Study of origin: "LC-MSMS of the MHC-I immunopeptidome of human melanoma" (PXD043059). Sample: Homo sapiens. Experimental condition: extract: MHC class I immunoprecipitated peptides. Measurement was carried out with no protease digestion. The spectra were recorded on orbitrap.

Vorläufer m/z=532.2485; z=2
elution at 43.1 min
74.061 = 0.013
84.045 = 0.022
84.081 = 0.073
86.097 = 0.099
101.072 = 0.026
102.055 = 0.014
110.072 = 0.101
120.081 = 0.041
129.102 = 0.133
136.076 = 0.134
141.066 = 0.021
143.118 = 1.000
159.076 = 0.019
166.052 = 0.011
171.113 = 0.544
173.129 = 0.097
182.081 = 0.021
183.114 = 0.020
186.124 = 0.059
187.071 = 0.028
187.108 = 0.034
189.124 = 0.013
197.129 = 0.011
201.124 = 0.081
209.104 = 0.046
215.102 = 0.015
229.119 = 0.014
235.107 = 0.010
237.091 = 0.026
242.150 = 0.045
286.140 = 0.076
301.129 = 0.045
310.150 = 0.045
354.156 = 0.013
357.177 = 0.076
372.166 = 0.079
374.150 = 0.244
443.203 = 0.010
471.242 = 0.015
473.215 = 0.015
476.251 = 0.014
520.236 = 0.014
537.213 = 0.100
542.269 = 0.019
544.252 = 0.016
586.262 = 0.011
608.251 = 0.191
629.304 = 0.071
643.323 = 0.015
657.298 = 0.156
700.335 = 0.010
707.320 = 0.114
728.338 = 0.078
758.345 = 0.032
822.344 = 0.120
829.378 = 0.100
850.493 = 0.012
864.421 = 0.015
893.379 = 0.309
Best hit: AVADVAYHAM[Oxidation] 99%
PTMs: oxidation on M10 | Calculated mass: 1062.4804 Da | Error: +1.9 ppm | Explained intensity: 73% | Bonds covered: 8 of 9 | Source protein: Unconventional myosin-IXa (MYO9A, B2RTY4) | Position in protein: 217-226 | Taxon: Homo sapiens | Precursor neutral mass: 1062.482 Da | Order not fixed by the main ion series: A1-V2
Assigned peaks:
m/z 166.052: y_1
m/z 237.091: y_2
m/z 374.150: y_3
m/z 537.213: y_4
m/z 608.251: y_5
m/z 707.320: y_6
m/z 822.344: y_7
m/z 893.379: y_8
m/z 171.113: b_2
m/z 242.150: b_3
m/z 357.177: b_4
m/z 102.055: y_1-CH4SO
m/z 310.150: y_3-CH4SO
m/z 473.215: y_4-CH4SO
m/z 544.252: y_5-CH4SO
m/z 643.323: y_6-CH4SO
m/z 758.345: y_7-CH4SO
m/z 143.118: a_2
m/z 159.076: int AD-CO
m/z 187.071: int AD
m/z 187.108: int DV-CO
m/z 209.104: int HA
m/z 215.102: int DV
m/z 235.107: int AY
m/z 286.140: int VAD
m/z 301.129: int YH
m/z 372.166: int AYH
m/z 443.203: int AYHA
m/z 110.072: immonium H
m/z 136.076: immonium Y